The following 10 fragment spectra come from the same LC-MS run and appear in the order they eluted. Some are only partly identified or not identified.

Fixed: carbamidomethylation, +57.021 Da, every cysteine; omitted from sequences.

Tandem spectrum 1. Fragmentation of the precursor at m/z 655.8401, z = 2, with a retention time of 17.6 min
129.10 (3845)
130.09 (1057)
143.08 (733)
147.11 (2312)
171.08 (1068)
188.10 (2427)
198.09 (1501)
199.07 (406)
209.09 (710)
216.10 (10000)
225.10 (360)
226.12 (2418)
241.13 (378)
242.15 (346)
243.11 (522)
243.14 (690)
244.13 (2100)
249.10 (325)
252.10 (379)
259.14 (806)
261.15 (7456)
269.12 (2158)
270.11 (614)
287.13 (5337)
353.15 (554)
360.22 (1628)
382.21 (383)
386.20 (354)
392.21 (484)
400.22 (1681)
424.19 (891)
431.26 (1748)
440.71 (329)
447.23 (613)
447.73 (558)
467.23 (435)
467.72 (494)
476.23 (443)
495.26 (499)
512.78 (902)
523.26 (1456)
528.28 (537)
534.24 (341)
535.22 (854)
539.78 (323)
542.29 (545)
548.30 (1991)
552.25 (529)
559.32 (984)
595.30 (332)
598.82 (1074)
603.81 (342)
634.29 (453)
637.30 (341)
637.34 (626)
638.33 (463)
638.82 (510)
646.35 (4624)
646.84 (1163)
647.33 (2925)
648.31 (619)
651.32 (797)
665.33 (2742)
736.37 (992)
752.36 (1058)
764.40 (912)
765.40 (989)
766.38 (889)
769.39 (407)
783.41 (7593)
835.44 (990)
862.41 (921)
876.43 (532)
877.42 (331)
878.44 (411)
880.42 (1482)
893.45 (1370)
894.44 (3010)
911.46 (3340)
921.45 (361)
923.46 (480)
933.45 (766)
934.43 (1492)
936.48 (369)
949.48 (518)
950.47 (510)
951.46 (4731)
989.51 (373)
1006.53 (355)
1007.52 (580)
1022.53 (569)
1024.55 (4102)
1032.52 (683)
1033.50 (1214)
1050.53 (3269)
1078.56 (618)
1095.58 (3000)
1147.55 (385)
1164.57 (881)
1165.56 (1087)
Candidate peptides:
- NTALQHSQAVNK - very high, 99%
Matched peaks: y1 147.11, y2 261.15, y3 360.22, y4 431.26, y5 559.32, y6 646.35, y7 783.41, y7(2+) 392.21, y8 911.46, y9 1024.55, y9(2+) 512.78, y10 1095.58, y10(2+) 548.30, y11(2+) 598.82, b2 216.10, b3 287.13, b4 400.22, b5 528.28, b6 665.33, b7 752.36, b8 880.42, b8(2+) 440.71, b9 951.46, b9(2+) 476.23, b10 1050.53, b11 1164.57, y1-18 129.10, y1-17 130.09, y2-18 243.14, y2-17 244.13, y5-17 542.29, y7-18 765.40, y7-17 766.38, y8-18 893.45, y8-17 894.44, y8-18(2+) 447.23, y8-17(2+) 447.73, y9-18 1006.53, y9-17 1007.52, y10-17 1078.56, y10-17(2+) 539.78, b2-18 198.09, b2-17 199.07, b3-18 269.12, b3-17 270.11, b4-18 382.21, b6-17 648.31, b8-18 862.41, b9-18 933.45, b9-17 934.43, b9-18(2+) 467.23, b9-17(2+) 467.72, b10-18 1032.52, b10-17 1033.50, b11-17 1147.55, a2 188.10, a3 259.14, a6 637.34, a9 923.46, a10 1022.53, p-18(2+) 646.84, p-17(2+) 647.33, HS internal 225.10, LQ internal 242.15, QHS internal 353.15, SQAV internal 386.20, HSQA internal 424.19

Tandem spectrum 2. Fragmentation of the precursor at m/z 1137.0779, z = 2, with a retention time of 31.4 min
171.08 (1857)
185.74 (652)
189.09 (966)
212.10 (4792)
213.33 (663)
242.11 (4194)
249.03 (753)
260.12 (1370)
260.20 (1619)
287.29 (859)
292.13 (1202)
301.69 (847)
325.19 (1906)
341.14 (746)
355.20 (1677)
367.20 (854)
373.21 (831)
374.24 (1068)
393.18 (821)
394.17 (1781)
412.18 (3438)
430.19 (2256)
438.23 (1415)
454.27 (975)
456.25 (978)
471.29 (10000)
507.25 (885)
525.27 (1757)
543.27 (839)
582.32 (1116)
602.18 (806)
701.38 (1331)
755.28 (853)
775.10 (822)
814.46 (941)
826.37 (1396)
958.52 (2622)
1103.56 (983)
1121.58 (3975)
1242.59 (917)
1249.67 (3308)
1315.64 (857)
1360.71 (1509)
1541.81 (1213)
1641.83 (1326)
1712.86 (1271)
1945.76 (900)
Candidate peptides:
- STASTIATYQKYGSLTEPNIK - very high, 99%
Matched peaks: y2 260.20, y3 374.24, y4 471.29, y6 701.38, y7 814.46, y9 958.52, y10 1121.58, y11 1249.67, y14 1641.83, y15 1712.86, b2 189.09, b3 260.12, b12 1315.64, y4-17 454.27, y5-18 582.32, y10-18 1103.56, y12-17 1360.71, b2-18 171.08, b3-18 242.11, b5-18 430.19, b6-18 543.27, PN internal 212.10, YQ internal 292.13, PNI internal 325.19, EPN internal 341.14, ASTI internal 373.21, TYQ internal 393.18

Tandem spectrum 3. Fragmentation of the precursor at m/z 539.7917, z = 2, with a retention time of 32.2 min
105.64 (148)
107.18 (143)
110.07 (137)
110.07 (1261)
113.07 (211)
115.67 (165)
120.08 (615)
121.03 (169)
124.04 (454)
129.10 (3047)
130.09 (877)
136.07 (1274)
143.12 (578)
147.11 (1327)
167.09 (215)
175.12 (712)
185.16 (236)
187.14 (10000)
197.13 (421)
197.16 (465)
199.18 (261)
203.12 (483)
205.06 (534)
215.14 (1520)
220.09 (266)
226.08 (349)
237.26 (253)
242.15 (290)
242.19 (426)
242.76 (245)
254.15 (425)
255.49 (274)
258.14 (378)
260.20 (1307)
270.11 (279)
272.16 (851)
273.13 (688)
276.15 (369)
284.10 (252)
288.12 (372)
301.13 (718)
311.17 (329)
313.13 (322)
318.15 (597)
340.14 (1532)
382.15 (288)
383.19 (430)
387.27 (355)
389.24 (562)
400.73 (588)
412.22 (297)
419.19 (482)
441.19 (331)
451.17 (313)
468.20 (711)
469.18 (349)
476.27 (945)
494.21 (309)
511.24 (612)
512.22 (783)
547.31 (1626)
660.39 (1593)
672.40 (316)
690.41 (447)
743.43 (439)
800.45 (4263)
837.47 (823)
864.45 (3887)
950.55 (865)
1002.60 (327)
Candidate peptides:
- TLGM[+15.9949]IASEIK - very high, 99%
Matched peaks: y1 147.11, y2 260.20, y3 389.24, y4 476.27, y5 547.31, y6 660.39, y8 864.45, b2 215.14, b3 272.16, b4 419.19, y1-18 129.10, y1-17 130.09, y2-18 242.19, y7-64 743.43, y8-64 800.45, b2-18 197.13, b3-18 254.15, a2 187.14, GM[+15.9949] internal 205.06, ASE-18 internal 270.11, ASE internal 288.12, LGM[+15.9949] internal 318.15

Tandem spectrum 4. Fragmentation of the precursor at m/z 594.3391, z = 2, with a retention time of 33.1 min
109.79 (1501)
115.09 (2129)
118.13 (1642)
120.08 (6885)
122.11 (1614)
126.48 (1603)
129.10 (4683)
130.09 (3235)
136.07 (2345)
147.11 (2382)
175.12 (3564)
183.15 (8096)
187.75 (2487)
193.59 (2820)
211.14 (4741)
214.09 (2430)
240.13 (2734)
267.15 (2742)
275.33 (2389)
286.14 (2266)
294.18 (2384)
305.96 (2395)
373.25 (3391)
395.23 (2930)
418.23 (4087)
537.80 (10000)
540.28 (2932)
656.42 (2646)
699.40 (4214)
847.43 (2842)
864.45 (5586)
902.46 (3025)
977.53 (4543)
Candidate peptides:
- LPLQNNLTFK - very high, 99%
Matched peaks: y1 147.11, y2 294.18, y3 395.23, y7 864.45, y8 977.53, y9(2+) 537.80, b2 211.14, y1-18 129.10, y1-17 130.09, y7-17 847.43, a2 183.15, immonium F 120.08

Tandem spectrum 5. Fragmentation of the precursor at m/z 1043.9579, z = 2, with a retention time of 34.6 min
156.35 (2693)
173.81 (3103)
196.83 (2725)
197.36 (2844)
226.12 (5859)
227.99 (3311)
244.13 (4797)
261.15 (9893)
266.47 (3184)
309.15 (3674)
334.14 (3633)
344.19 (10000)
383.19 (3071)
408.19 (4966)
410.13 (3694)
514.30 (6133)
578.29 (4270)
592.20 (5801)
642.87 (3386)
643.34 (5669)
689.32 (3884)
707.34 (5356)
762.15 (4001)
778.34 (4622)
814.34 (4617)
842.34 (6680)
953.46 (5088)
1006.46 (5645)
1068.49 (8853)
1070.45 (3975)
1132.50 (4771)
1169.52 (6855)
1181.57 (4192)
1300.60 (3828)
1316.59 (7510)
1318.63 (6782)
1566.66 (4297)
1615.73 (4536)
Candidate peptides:
- SDGANM[+15.9949]LHLDYFEGLM[+15.9949]NK - very high, 99%
Matched peaks: y2 261.15, y3 408.19, y5 578.29, y6 707.34, y9 1132.50, b6 592.20, b8 842.34, b10 1070.45, b14 1566.66, y2-17 244.13, y3-64 344.19, y5-64 514.30, y6-64 643.34, y6-18 689.32, y8-64 953.46, y10-64 1181.57, y11-64 1318.63, b8-64 778.34, b10-64 1006.46, b11-64 1169.52, b12-64 1316.59, b15-64 1615.73, a8 814.34, FEG internal 334.14

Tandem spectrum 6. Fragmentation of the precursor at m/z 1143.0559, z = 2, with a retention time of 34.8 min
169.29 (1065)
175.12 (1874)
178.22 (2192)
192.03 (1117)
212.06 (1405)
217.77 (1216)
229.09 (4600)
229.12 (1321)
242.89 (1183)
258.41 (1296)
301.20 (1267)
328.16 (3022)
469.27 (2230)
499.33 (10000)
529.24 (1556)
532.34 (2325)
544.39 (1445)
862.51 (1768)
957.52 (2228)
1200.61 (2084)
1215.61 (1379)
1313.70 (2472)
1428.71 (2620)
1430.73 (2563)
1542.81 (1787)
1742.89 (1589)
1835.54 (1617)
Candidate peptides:
- NNVESAEIDLNEITEDPVKR - high, 90%
Matched peaks: y1 175.12, y4 499.33, y8 957.52, y10 1200.61, y11 1313.70, y12 1428.71, b2 229.09, b3 328.16, b2-17 212.06, VE internal 229.12

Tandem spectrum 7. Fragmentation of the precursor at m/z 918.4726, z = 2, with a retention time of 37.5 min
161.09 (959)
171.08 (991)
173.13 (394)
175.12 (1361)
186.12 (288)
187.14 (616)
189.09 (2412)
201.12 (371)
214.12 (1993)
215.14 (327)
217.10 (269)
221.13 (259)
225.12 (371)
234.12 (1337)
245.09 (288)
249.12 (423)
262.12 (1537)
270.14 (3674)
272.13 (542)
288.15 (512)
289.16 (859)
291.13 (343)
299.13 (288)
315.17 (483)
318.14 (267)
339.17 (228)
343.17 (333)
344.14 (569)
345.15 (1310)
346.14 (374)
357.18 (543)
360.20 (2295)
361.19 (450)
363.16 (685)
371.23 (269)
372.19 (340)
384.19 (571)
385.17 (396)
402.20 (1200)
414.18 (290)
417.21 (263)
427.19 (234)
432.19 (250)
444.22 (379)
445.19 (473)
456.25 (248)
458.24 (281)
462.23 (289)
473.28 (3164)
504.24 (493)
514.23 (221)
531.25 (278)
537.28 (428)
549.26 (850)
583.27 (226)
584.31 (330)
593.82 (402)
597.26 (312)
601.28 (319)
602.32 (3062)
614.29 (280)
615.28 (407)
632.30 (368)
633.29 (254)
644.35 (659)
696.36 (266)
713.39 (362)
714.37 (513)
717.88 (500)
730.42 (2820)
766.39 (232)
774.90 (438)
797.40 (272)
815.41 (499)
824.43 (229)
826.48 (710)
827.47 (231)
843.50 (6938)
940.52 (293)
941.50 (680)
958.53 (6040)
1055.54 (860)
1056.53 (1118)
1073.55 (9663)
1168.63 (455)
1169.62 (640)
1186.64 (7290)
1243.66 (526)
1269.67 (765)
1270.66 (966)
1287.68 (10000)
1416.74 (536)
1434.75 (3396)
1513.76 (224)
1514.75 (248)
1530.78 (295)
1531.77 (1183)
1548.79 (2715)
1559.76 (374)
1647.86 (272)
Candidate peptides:
- STVNFTIDDLKEIANR - very high, 99%
Matched peaks: y1 175.12, y2 289.16, y3 360.20, y4 473.28, y5 602.32, y6 730.42, y7 843.50, y8 958.53, y9 1073.55, y9(2+) 537.28, y10 1186.64, y10(2+) 593.82, y11 1287.68, y11(2+) 644.35, y12 1434.75, y12(2+) 717.88, y13 1548.79, y13(2+) 774.90, y14 1647.86, y14(2+) 824.43, b2 189.09, b3 288.15, b4 402.20, b5 549.26, y2-17 272.13, y3-17 343.17, y4-17 456.25, y5-18 584.31, y6-17 713.39, y7-17 826.48, y8-18 940.52, y8-17 941.50, y9-18 1055.54, y9-17 1056.53, y10-18 1168.63, y10-17 1169.62, y11-18 1269.67, y11-17 1270.66, y12-18 1416.74, y13-17 1531.77, y13-17(2+) 766.39, b2-18 171.08, b3-18 270.14, b4-18 384.19, b4-17 385.17, b5-18 531.25, b6-18 632.30, b6-17 633.29, a2 161.09, TV-28 internal 173.13, VN-28 internal 186.12, TI-28 internal 187.14, TV internal 201.12, VN internal 214.12, TI internal 215.14, FT-28 internal 221.13, NF-28 internal 234.12, FT internal 249.12, NF internal 262.12, TVN internal 315.17, IDD internal 344.14, NFT-18 internal 345.15, VNF internal 361.19, NFT internal 363.16, LKE internal 371.23, TIDD internal 445.19, TVNF internal 462.23

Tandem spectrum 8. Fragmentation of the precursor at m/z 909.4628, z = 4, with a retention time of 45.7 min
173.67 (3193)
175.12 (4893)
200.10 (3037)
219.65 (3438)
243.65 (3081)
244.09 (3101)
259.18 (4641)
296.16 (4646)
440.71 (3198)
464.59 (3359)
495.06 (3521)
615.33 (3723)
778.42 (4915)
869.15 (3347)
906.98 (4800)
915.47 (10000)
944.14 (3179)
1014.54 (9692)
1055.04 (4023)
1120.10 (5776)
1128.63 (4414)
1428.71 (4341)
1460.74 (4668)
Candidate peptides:
- QALSDIADNQNNLLQAINEAENKIVHQSFLQR - low, 60%
Matched peaks: y1 175.12, y6 778.42, y7 915.47, y8 1014.54, y15(2+) 906.98, b2 200.10, b3-17 296.16, NE internal 244.09

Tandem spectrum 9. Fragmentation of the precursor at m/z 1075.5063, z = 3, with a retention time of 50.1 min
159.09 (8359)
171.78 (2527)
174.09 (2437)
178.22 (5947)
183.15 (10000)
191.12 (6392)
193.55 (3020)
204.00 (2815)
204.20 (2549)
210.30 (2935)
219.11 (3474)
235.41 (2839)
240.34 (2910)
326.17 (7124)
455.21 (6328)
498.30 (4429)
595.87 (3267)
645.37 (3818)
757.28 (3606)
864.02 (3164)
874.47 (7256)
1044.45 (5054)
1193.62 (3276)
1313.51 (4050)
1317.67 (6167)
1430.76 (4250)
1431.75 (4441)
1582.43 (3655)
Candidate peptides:
- FAPIDEMSLEEWNTMIDTNLTGAFHTLK - low, 60%
Matched peaks: y4 498.30, y5 645.37, y8 874.47, y12 1317.67, y13 1430.76, b2 219.11, a2 191.12, PID internal 326.17, PIDE internal 455.21, immonium W 159.09, y13 isotope 1431.75

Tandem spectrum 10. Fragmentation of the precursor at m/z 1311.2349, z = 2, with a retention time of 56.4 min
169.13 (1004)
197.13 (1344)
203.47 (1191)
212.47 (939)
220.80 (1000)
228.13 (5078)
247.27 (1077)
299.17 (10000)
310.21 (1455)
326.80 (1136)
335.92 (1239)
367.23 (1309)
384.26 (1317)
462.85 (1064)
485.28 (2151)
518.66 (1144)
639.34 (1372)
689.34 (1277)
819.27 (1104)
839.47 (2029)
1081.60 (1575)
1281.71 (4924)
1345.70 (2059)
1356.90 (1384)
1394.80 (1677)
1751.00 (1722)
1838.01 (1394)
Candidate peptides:
- INAIPVLSNQLISILETLGM[+15.9949]PNVR - low, 60%
Matched peaks: y4 485.28, y6 689.34, y12 1345.70, b2 228.13, b3 299.17, y8-64 839.47, y10-64 1081.60, y12-64 1281.71, y13-64 1394.80, IPV internal 310.21, PVLSNQ internal 639.34

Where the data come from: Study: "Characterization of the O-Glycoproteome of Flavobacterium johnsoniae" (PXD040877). Organism of origin: Flavobacterium johnsoniae UW101. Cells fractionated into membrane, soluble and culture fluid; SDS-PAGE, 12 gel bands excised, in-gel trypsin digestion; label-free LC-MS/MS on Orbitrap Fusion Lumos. Recorded for this sample: strain: UW101; material: soluble fraction; extract: SDS-PAGE gel bands, trypsin digest. Digestion was done with trypsin. What were the spectra measured on? Orbitrap Fusion Lumos.